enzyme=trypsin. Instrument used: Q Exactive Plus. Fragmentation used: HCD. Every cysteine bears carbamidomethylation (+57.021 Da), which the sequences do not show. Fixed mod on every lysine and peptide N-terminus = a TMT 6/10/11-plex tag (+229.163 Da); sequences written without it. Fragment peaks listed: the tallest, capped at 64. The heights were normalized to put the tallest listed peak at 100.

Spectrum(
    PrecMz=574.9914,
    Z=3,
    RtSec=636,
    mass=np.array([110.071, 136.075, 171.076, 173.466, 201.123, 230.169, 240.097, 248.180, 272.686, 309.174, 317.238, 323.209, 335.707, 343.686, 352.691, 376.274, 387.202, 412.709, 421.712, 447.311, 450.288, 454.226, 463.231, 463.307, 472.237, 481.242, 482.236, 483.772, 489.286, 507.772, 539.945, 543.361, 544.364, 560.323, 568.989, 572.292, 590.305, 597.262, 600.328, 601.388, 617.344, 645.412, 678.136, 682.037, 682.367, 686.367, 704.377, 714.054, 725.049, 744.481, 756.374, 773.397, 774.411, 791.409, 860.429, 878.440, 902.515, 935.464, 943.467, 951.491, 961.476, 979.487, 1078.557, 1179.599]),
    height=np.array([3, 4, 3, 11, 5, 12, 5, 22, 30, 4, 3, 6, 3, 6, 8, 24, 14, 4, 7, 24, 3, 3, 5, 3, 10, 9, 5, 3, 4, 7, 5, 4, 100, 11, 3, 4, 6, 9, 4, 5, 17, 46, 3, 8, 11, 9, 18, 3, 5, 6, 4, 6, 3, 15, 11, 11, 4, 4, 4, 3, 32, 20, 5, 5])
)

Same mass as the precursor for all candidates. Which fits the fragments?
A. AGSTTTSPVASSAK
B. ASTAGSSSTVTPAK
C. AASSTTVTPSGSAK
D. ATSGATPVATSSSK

B, sequence ASTAGSSSTVTPAK. Compare the matched b and y ions: 2 for A, 16 for B, 2 for C and 4 for D.

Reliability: 99%
Ions assigned: y3 544.36 | y4 645.41 | b9-H2O 961.48 | y3++ 272.69 | y2 447.31 | y1 376.27 | b9 979.49 | b6 704.38 | b5 617.34 | b7 791.41 | whole tag 230.17 | b8-H2O 860.43 | b4 560.32 | b8 878.44 | b6-H2O 686.37 | y4++ 323.21 | y5 744.48 | b7-H2O 773.40 | b10 1078.56 | int(TV) 201.12 | b11 1179.60 | b3 489.29 | p-H2O+++ 568.99 | a9 951.49